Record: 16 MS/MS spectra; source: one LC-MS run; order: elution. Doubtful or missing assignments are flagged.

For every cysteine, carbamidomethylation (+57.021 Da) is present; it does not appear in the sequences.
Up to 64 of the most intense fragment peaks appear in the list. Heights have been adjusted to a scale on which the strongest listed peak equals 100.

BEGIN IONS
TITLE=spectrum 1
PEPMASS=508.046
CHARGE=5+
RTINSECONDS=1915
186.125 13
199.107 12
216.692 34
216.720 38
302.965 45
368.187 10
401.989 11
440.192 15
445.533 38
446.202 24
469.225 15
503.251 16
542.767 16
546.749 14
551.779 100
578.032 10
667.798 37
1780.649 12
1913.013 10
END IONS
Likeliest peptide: KQVDSEHMHQNVPTEEQRTNK as its M+1 isotope
Certainty: 60%
Alternatives: none
Labelled peaks:
  551.779 y9^2+
  445.533 b11^3+
  667.798 b11^2+
  542.767 y9-H2O^2+
  503.251 y8^2+
  546.749 b9^2+
  199.107 internal-PT
  368.187 y9^3+

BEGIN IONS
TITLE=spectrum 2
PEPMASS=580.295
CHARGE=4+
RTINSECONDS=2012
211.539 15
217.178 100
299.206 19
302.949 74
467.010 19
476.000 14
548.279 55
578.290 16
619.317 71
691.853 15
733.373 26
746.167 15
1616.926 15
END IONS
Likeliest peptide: ARPPSGSSKATDLGGTSQAGTSQR as its M+1 isotope
Certainty: 60%
Alternatives: none
Labelled peaks:
  619.317 y6
  548.279 y5
  733.373 b16-H2O^2+
  578.290 b12^2+
  691.853 b15^2+

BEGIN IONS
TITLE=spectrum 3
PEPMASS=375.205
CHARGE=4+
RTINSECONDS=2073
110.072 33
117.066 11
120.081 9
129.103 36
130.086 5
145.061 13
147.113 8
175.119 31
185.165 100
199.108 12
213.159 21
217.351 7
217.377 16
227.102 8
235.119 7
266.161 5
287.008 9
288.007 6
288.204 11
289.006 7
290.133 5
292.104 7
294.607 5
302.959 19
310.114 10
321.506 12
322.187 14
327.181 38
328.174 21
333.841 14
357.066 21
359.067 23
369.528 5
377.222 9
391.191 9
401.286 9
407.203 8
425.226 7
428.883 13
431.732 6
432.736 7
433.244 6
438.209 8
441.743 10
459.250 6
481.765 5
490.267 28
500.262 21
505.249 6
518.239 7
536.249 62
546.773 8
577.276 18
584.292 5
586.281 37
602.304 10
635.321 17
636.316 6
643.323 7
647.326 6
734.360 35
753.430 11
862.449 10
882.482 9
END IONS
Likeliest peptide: LVIGDHKSTSHFR as its M+1 isotope
Certainty: 99%
Alternatives: none
Labelled peaks:
  185.165 a2
  586.281 y10^2+
  734.360 y6
  110.072 imm. H
  175.119 y1
  213.159 b2
  500.262 y8^2+
  577.276 y10-H2O^2+
  333.841 y8^3+
  322.187 y2
  428.883 y11^3+
  310.114 internal-GDH
  862.449 y7
  120.081 imm. F
  391.191 y10^3+
  438.209 internal-GDHK
  459.250 y3
  647.326 y5
  431.732 y7^2+
  266.161 internal-HK

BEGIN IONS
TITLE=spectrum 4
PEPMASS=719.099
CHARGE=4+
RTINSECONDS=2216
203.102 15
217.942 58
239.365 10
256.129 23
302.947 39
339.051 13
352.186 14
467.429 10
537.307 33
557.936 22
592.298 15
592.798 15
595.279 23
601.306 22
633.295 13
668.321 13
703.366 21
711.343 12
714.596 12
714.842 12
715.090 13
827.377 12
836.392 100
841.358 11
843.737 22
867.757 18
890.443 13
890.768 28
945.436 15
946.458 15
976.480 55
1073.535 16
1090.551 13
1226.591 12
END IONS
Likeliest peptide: TTAAHTQSFKQPSCTHISADEKAAER as its M+1 isotope
Certainty: 90%
Alternatives: none
Labelled peaks:
  836.392 y15^2+
  976.480 y9
  890.768 y24^3+
  256.129 b3-H2O
  595.279 b16^3+
  557.936 y15^3+
  601.306 b11^2+
  703.366 y6
  1073.535 b10
  945.436 b9
  592.798 b11-NH3^2+
  592.298 b11-H2O^2+
  203.102 b2
  352.186 y6^2+
  715.090 precursor-NH3^4+ M+2
  668.321 y24^4+
  714.842 precursor-NH3^4+ M+1
  1226.591 y11
  827.377 y15-H2O^2+
  711.343 b7
  714.596 precursor-NH3^4+

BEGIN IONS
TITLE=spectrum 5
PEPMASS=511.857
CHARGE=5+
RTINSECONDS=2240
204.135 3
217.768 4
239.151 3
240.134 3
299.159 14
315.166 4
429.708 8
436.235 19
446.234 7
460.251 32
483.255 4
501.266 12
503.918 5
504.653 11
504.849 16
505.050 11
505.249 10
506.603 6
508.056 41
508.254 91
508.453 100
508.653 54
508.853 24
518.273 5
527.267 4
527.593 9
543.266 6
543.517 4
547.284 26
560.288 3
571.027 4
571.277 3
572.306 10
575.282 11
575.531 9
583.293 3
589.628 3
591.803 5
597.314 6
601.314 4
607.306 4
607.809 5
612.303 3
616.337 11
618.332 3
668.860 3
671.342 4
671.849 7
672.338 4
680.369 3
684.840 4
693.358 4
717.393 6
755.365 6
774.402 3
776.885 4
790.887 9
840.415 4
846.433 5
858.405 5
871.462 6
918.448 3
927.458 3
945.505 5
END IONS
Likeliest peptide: QKQRPSEERICNAVSSSHGLDR as its M+1 isotope
Certainty: 60%
Alternatives: none
Labelled peaks:
  508.453 precursor-NH3^5+ M+1
  508.254 precursor-NH3^5+
  508.653 precursor-NH3^5+ M+2
  508.056 precursor-H2O^5+
  460.251 y4
  508.853 precursor-NH3^5+ M+3
  299.159 y5^2+
  790.887 b13-NH3^2+
  429.708 y8^2+
  755.365 b12-NH3^2+
  597.314 y5
  858.405 y8
  840.415 b14-NH3^2+
  240.134 b2-NH3
  618.332 b10-NH3^2+
  239.151 b2-H2O
  927.458 b16-NH3^2+

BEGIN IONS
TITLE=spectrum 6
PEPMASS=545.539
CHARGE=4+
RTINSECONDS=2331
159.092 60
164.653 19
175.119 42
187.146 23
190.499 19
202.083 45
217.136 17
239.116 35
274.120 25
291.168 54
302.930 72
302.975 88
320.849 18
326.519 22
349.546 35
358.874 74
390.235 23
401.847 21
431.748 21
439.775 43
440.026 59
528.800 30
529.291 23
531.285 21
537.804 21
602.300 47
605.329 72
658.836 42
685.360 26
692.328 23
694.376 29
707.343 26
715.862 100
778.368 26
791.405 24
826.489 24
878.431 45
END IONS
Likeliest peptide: HTSKNLKAPPPESWNTVSGK as its M+1 isotope
Certainty: 90%
Alternatives: none
Labelled peaks:
  358.874 b10^3+
  605.329 y6
  159.092 imm. W
  291.168 y3
  878.431 y8
  239.116 b2
  528.800 b10-H2O^2+
  694.376 b13^2+
  685.360 b13-H2O^2+
  274.120 internal-SW
  791.405 y7
  529.291 b10-NH3^2+
  390.235 y4
  326.519 b9^3+
  537.804 b10^2+
  431.748 b8-H2O^2+

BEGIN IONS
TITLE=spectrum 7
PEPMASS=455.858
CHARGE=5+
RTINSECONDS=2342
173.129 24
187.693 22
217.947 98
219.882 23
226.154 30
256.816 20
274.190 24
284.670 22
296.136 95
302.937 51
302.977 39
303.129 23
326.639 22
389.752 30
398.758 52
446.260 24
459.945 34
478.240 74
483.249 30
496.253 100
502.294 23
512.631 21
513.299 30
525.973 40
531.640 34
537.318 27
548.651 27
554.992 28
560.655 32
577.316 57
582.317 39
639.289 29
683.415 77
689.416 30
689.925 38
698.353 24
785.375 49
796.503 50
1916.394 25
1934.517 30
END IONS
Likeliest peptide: SAHVTVSGGTPKGEAVLGTHKLK as its M+1 isotope
Certainty: 90%
Alternatives: none
Labelled peaks:
  496.253 b5
  296.136 b3
  683.415 y6
  478.240 b5-H2O
  577.316 b6-H2O
  398.758 y7^2+
  796.503 y7
  459.945 y13^3+
  531.640 y16^3+
  560.655 y17^3+
  389.752 y7-H2O^2+
  226.154 internal-PK
  689.416 y13^2+
  303.129 internal-SGGT
  512.631 y15^3+

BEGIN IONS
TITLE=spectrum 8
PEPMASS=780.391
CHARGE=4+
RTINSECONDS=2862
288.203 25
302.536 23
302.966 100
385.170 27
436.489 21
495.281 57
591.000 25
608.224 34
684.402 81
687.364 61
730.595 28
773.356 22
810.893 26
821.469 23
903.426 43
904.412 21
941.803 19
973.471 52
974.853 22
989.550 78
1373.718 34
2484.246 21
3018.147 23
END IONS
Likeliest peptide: AKPLTSTSESHSGTLSCPSAEPAHPLGELR as its M+1 isotope
Certainty: 90%
Alternatives: none
Labelled peaks:
  684.402 y6
  989.550 y9
  687.364 y13^2+
  495.281 y9^2+
  973.471 y28^3+
  903.426 y26^3+
  1373.718 y13
  385.170 internal-PSAE
  810.893 y15^2+
  288.203 y2
  821.469 y7

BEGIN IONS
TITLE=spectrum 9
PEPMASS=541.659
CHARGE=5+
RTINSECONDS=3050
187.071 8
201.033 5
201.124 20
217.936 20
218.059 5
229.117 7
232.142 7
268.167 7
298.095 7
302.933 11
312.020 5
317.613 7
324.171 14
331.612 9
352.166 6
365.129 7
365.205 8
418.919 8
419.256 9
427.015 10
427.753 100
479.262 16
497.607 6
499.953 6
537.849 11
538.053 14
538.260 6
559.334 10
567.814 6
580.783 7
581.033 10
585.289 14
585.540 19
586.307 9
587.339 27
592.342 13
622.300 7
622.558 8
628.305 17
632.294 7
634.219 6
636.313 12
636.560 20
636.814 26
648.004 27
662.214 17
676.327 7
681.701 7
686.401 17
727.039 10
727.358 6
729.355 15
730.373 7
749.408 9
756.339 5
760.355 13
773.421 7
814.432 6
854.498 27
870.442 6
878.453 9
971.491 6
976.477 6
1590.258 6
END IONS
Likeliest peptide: CGFCHVGEEENEARGKLHIFNAK as its M+2 isotope
Certainty: 90%
Alternatives: none
Labelled peaks:
  648.004 y17^3+
  201.124 y2-NH3
  662.214 b5
  479.262 y4
  538.053 precursor-NH3^5+ M+1
  592.342 y5
  537.849 precursor-NH3^5+
  878.453 y15^2+
  419.256 y11^3+ M+1
  749.408 y13^2+
  331.612 b5^2+
  365.205 y6^2+
  418.919 y11^3+
  365.129 b3
  971.491 y17^2+
  634.219 a5
  499.953 y13^3+
  218.059 b2

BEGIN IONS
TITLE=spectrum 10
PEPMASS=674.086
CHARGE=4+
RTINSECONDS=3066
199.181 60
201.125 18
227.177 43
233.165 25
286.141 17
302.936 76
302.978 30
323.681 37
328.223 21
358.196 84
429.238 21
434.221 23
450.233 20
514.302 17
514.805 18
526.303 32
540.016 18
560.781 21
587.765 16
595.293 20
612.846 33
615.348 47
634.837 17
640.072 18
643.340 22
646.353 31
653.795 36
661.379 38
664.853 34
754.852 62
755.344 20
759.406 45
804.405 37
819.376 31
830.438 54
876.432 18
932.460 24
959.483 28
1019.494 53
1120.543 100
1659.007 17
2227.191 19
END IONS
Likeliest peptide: LFHKDLTSLETTSEMEAGSPENKK as its M+1 isotope
Certainty: 90%
Alternatives: none
Labelled peaks:
  754.852 y14^2+
  830.438 y8
  615.348 y5
  759.406 y7
  653.795 y12^2+
  526.303 b4
  819.376 y15^2+
  959.483 y9
  233.165 a2
  643.340 b11^2+
  429.238 b11^3+
  634.837 b11-NH3^2+

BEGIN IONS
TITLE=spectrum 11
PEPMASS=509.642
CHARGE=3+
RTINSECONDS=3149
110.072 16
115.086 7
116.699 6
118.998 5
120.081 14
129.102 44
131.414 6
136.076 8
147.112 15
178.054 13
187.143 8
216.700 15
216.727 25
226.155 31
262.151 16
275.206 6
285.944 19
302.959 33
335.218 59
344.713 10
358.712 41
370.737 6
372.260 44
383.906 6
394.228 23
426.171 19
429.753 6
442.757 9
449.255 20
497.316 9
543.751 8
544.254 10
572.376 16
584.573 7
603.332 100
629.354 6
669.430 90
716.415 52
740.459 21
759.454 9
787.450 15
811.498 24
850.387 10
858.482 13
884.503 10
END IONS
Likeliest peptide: K[Trimethyl]MFPGLAAPSLPKK
Certainty: 75%
Alternatives: none
Labelled peaks:
  603.332 b5
  669.430 y6
  335.218 y6^2+
  716.415 b6
  372.260 y3
  129.102 y1-H2O
  358.712 b6^2+
  226.155 internal-PK
  811.498 y8
  394.228 b7^2+
  740.459 y7
  449.255 b3
  572.376 y5
  787.450 b7
  147.112 y1
  120.081 imm. F
  858.482 b8
  759.454 a7
  275.206 y2
  370.737 y7^2+
  429.753 b8^2+

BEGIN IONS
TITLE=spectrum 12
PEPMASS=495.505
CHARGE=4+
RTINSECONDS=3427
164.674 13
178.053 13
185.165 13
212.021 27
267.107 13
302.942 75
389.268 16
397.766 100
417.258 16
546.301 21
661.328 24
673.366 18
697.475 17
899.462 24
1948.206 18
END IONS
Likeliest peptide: RFIEDEDYDPPIKIAR as its M+2 isotope
Certainty: 90%
Alternatives: none
Labelled peaks:
  397.766 y7^2+
  661.328 b5
  546.301 b4
  697.475 y6
  417.258 b3
  389.268 a3

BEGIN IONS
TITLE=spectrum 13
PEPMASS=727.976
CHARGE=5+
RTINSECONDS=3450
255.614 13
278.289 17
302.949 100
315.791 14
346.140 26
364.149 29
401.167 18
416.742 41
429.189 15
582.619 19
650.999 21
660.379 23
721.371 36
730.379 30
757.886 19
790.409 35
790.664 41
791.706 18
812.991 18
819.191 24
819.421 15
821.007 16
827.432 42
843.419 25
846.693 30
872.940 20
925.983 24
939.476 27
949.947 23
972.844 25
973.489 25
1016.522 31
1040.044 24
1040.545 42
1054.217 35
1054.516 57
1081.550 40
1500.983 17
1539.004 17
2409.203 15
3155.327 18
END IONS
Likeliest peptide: FSEILETSSTKLHPDVPTDKNLKPNPNWNQGK as its M+1 isotope
Certainty: 60%
Alternatives: none
Labelled peaks:
  1054.516 y9
  1081.550 y19^2+
  721.371 y19^3+
  364.149 b3
  346.140 b3-H2O
  972.844 y26^3+
  843.419 y7
  925.983 y16^2+
  429.189 internal-WNQ

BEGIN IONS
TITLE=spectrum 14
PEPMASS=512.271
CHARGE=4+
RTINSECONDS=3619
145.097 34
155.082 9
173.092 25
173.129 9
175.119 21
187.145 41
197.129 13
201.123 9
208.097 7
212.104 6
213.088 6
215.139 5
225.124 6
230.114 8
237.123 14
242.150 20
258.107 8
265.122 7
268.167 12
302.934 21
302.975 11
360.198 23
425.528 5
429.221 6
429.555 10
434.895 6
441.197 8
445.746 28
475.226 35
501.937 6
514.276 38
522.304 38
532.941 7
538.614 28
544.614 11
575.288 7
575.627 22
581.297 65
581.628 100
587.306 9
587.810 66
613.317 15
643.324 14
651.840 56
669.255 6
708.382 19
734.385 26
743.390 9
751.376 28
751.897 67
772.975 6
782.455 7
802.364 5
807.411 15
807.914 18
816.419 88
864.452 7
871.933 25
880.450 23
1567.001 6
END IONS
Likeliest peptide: ATLQESLQFHRPDFISR as its M+1 isotope
Certainty: 99%
Alternatives: none
Labelled peaks:
  816.419 y13^2+
  751.897 y12^2+
  587.810 y9^2+
  651.840 y10^2+
  187.145 internal-TL-CO
  514.276 y8^2+
  522.304 y4
  145.097 a2
  445.746 y7^2+
  734.385 y6
  173.092 b2
  871.933 y14-NH3^2+
  880.450 y14^2+
  175.119 y1
  242.150 internal-LQ
  708.382 y11^2+
  807.914 y13-H2O^2+ M+1
  807.411 y13-H2O^2+
  643.324 y10-NH3^2+
  197.129 internal-TL-H2O
  268.167 b3-H2O
  544.614 y13^3+
  155.082 b2-H2O
  201.123 internal-SL
  587.306 y14^3+
  173.129 internal-SL-CO
  743.390 b7
  258.107 internal-QE
  230.114 internal-QE-CO
  213.088 internal-PD
  434.895 y10^3+
  215.139 internal-TL

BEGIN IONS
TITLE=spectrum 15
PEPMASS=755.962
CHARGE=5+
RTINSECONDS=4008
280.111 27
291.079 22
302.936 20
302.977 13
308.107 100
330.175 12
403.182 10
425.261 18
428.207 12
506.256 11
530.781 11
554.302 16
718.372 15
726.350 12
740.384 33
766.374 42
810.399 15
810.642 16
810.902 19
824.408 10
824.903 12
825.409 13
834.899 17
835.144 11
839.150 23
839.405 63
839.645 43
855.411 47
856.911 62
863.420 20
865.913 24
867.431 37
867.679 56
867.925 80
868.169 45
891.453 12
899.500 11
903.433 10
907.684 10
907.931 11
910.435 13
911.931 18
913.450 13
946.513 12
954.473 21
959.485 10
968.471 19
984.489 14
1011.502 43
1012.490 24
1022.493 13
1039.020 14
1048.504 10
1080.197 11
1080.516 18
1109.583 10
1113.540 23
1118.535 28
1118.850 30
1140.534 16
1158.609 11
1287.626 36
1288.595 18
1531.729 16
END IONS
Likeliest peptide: FCIDSENRIGNSGVEEIKGHPFFEGVDWEHIR as its M+2 isotope
Certainty: 80%
Alternatives: FCIDSENRIGN[Deamidated]SGVEEIKGHPFFEGVDWEHIR as its M+1 isotope (5%); FCIDSEN[Deamidated]RIGNSGVEEIKGHPFFEGVDWEHIR as its M+1 isotope (5%)
The extra dalton could be deamidation or an isotope peak.
Labelled peaks (top candidate):
  308.107 b2
  855.411 y6
  1011.502 y8
  766.374 y12^2+
  1287.626 y10
  740.384 y5
  1118.535 y29^3+
  280.111 a2
  954.473 y7
  863.420 y14^2+
  1288.595 b11-H2O
  425.261 y3
  834.899 y13^2+
  1531.729 y12
  1140.534 y9
  554.302 y4
  428.207 y6^2+
  1080.197 y28^3+
  506.256 y8^2+
  1048.504 y17^2+
  403.182 b3-H2O

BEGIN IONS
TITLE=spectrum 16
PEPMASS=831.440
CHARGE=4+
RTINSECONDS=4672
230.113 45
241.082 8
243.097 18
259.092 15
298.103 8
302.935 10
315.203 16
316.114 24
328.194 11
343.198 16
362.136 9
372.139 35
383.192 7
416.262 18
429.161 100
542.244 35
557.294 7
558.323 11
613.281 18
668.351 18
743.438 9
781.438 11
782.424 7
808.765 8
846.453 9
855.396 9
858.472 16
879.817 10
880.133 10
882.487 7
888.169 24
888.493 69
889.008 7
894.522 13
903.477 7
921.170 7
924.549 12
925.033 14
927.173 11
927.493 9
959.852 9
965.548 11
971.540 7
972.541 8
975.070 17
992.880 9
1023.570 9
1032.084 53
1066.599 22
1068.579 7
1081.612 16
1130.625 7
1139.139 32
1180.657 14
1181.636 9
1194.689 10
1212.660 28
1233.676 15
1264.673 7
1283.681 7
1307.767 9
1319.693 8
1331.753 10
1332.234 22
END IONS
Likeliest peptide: FSMPKIGIPGVKMEGGGAEVHAQLPSLEGDLR as its M+2 isotope
Certainty: 60%
Alternatives: none
Labelled peaks:
  1180.657 y11-H2O
  1181.636 y11-NH3
  846.453 y16^2+
  903.477 y18^2+
  782.424 y14^2+

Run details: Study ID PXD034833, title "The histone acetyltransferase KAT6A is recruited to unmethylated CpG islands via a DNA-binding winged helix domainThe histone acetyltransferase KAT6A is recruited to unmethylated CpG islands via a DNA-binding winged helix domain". Sample species: Homo sapiens. Recorded for this sample: strain: HEK293; material: cells; extract: FLAG immunoprecipitation. The sample was digested using trypsin. Spectra from Q Exactive HF, fragmentation method HCD.